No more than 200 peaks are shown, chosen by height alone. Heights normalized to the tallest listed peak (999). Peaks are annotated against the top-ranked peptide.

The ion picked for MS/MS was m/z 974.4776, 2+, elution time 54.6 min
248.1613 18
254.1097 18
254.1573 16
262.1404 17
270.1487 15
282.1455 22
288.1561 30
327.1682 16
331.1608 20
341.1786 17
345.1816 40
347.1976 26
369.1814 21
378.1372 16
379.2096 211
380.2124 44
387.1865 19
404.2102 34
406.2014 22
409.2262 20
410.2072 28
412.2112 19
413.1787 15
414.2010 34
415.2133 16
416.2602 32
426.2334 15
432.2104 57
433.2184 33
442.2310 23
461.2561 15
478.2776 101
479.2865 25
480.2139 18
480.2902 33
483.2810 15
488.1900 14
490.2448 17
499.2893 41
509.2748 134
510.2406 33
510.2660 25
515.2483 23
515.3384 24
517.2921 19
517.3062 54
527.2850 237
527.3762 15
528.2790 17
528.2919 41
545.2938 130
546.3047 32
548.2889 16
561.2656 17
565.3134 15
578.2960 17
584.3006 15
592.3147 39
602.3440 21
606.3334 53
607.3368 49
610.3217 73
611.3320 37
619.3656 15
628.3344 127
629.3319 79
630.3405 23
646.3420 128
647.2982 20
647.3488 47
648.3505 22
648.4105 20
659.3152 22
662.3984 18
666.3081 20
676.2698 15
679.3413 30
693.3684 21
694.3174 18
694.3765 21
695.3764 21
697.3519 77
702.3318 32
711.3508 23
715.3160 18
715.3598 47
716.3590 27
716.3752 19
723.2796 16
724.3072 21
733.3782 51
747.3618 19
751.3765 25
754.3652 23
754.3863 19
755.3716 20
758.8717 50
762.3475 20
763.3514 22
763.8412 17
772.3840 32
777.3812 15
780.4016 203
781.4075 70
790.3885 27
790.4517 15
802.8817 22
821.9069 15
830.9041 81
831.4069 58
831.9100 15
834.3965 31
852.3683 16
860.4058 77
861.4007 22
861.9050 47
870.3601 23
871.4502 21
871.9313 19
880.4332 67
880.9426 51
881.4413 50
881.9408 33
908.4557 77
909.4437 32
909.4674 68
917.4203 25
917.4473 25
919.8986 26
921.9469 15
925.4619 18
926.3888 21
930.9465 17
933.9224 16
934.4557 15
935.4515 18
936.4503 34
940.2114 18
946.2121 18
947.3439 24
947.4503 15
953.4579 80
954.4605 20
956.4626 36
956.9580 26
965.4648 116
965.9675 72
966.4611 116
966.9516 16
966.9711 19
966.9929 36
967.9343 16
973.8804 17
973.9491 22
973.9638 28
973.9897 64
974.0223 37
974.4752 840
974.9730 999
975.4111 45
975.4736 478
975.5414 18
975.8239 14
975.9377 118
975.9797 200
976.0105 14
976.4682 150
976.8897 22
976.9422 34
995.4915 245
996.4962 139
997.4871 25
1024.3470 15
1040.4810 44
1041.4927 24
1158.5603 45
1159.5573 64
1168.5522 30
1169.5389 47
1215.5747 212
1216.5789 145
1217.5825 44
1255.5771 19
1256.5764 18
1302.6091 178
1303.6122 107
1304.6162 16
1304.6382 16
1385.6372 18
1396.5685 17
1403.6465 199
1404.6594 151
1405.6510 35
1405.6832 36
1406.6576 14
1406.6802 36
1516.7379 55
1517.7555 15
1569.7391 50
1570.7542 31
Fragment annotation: 379.2096: y3 +FGR; 478.2776: y4 +V; 606.3334: y5 +Q; 693.3684: y6 +S; 780.4016: y7 +S; 908.4557: y8 +Q; 995.4915: y9 +S; 1158.5603: y10 +Y; 1215.5747: y11 +G; 1302.6091: y12 +S; 1403.6465: y13 +T; 702.3318: y13^2; 1516.7379: y14 +I; 758.8717: y14^2; 830.9041: y16^2 +GS; 880.4332: y17^2 +V; 288.1561: b3 +TSV; 345.1816: b4 +G; 432.2104: b5 +S; 545.2938: b6 +I; 646.3420: b7 +T; 733.3782: b8 +S; 790.3885: b9 +G; 953.4579: b10 +Y; 1040.4810: b11 +S; 1168.5522: b12 +Q; 1255.5771: b13 +S; 1569.7391: b16 +SQV; 461.2561: y4-NH3; 1385.6372: y13-H2O; 871.9313: y17-NH3^2; 270.1487: b3-H2O; 327.1682: b4-H2O; 414.2010: b5-H2O; 527.2850: b6-H2O; 628.3344: b7-H2O; 715.3598: b8-H2O; 772.3840: b9-H2O; 935.4515: b10-H2O; 925.4619: a10; 965.4648: p-H2O^2; 974.4752: p^2; 331.1608: int. SVGS; 380.2124: y3 13C; 528.2919: b6-H2O 13C; 629.3319: b7-H2O 13C; 630.3405: b7-H2O 13C2; 647.3488: b7 13C; 648.3505: b7 13C2; 716.3590: b8-H2O 13C; 781.4075: y7 13C; 831.4069: y16^2 13C; 831.9100: y16^2 13C2; 880.9426: y17^2 13C; 881.4413: y17^2 13C2; 881.9408: y17^2 13C3; 954.4605: b10 13C; 965.9675: p-H2O^2 13C; 966.4611: p-H2O^2 13C2; 966.9711: p-H2O^2 13C3; 974.9730: p^2 13C; 975.4736: p^2 13C2; 996.4962: y9 13C; 1041.4927: b11 13C; 1159.5573: y10 13C; 1216.5789: y11 13C; 1217.5825: y11 13C2; 1256.5764: b13 13C; 1303.6122: y12 13C; 1304.6162: y12 13C2; 1404.6594: y13 13C; 1405.6510: y13 13C2; 1406.6576: y13 13C3; 1570.7542: b16 13C
Best hit: TSVGSITSGYSQSSQVFGR
Match probability: 99%
PTMs: none
Elemental formula: C82H130N24O31
Theoretical neutral mass: 1946.9334 Da
Bonds covered: 15 of 18
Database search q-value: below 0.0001
Source protein: Neurofilament light polypeptide (NEFL, P07196)
Taxon: Homo sapiens
Specificity: one end was not made by the enzyme
Residues whose order the peaks leave open: T1-S2, F17-R19

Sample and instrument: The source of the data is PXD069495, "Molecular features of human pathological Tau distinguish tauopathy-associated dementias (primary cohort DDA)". Material from Homo sapiens was analysed. The sample: material: cerebral cortex; clinical group: chronic traumatic encephalopathy; extract: sarkosyl-insoluble fraction. Protease for the digest: trypsin. Acquired on timsTOF Pro.